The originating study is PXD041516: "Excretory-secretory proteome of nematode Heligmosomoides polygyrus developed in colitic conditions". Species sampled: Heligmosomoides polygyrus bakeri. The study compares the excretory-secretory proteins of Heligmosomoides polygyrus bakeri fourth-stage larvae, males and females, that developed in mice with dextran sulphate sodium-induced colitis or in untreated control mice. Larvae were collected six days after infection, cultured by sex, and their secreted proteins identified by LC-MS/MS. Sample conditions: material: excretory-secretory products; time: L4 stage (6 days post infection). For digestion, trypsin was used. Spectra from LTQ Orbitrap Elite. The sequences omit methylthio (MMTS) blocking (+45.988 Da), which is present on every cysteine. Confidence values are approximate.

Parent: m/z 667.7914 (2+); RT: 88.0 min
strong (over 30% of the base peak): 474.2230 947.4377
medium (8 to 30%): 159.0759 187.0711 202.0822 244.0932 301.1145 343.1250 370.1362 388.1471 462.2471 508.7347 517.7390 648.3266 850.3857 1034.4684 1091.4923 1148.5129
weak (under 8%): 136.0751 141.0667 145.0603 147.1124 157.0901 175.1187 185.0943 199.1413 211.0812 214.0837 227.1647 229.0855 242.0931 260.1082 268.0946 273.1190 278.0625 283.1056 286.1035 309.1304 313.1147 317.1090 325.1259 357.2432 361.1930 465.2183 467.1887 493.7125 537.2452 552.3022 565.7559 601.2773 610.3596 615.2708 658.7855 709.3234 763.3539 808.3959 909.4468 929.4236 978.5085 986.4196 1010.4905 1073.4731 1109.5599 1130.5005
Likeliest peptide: DAGGSPSDWTWR [very strong, 99%]
Chemical formula: C58H79N17O20 | Mass error: -0.4 ppm | Bond coverage: 9 of 11 | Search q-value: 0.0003 | Protein match: Apyrase-3 (apy-3, G4WZX9) | Protein positions: 52-63 | Protein's organism: Heligmosomoides polygyrus | Observed mass: 1333.568 Da
Annotation:
145.0603	int. GS
159.0759	a2
175.1187	y1
185.0943	int. SP
187.0711	b2
202.0822	int. GGS
244.0932	b3
273.1190	a4
283.1056	b4-H2O
301.1145	b4
370.1362	b5-H2O
388.1471	b5
462.2471	y3
465.2183	y7-H2O++
467.1887	b6-H2O
474.2230	y7++
508.7347	y8-H2O++
517.7390	y8++
537.2452	y9-H2O++
565.7559	y10-H2O++
601.2773	y11-H2O++
648.3266	y4
658.7855	prec-H2O++
763.3539	y5
850.3857	y6
929.4236	y7-H2O
947.4377	y7
1034.4684	y8
1073.4731	y9-H2O
1091.4923	y9
1130.5005	y10-H2O
1148.5129	y10